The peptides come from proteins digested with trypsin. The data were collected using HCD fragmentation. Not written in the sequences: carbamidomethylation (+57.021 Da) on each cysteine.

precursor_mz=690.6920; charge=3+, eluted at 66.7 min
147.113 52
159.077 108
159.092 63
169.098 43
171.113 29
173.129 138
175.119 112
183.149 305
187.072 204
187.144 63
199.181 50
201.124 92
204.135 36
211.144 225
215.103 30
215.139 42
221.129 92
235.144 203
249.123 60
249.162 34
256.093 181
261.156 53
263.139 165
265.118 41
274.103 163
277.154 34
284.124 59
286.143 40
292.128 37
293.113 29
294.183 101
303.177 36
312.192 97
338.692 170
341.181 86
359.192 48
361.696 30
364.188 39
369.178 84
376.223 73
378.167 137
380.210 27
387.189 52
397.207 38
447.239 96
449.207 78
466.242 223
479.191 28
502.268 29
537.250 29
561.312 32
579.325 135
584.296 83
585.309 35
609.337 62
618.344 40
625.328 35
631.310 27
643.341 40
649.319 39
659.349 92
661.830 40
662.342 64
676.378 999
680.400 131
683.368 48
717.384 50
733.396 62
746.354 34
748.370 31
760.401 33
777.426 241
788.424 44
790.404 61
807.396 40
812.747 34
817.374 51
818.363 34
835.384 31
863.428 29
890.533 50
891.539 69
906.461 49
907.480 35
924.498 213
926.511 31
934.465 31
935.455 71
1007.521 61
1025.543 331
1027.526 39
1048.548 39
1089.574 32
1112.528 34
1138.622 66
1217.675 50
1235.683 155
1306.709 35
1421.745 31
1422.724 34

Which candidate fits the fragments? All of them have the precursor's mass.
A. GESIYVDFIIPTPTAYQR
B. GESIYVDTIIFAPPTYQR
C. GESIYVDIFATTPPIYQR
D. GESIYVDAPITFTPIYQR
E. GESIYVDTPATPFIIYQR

D; GESIYVDAPITFTPIYQR. Per candidate, the matched b and y ions number 9 for A, 9 for B, 12 for C, 19 for D and 10 for E.

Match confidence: confident, 99%
Annotation: a2 at 159.077, int(AP) at 169.098, int(SI-CO) at 173.129, y1 at 175.119, b2 at 187.072, int(IT-CO) at 187.144, int(SI) at 201.124, int(VD) at 215.103, int(IT) at 215.139, int(TF-CO) at 221.129, int(YV-CO) at 235.144, int(TF) at 249.123, int(IY-CO) at 249.162, b3-H2O at 256.093, int(YV) at 263.139, b3 at 274.103, int(IY) at 277.154, int(DAP) at 284.124, int(YQ) at 292.128, int(PIT-H2O) at 294.183, y2 at 303.177, int(PIT) at 312.192, y5++ at 338.692, a4 at 359.192, int(SIY) at 364.188, b4-H2O at 369.178, int(IYV) at 376.223, int(YVD) at 378.167, y6-H2O++ at 380.210, b4 at 387.189, int(DAPI) at 397.207, y3 at 466.242, int(PIYQ) at 502.268, y4-H2O at 561.312, y4 at 579.325, y10-H2O++ at 609.337, y10++ at 618.344, b6-H2O at 631.310, b6 at 649.319, y5-NH3 at 659.349, y5 at 676.378, y6-NH3 at 760.401, y6 at 777.426, b8-H2O at 817.374, b8 at 835.384, y7 at 924.498, y8 at 1025.543, y9 at 1138.622, y10-H2O at 1217.675, y10 at 1235.683, y11 at 1306.709, y12 at 1421.745
Probable co-eluting peptide: LPLSSISHLSIDGDLYLNHVHWGGK, 4+, precursor 690.36. Ions: y1 at 147.113, y2 at 204.135, b2 at 211.144, y3 at 261.156, y4 at 447.239, y5 at 584.296, y6 at 683.368, y8 at 934.465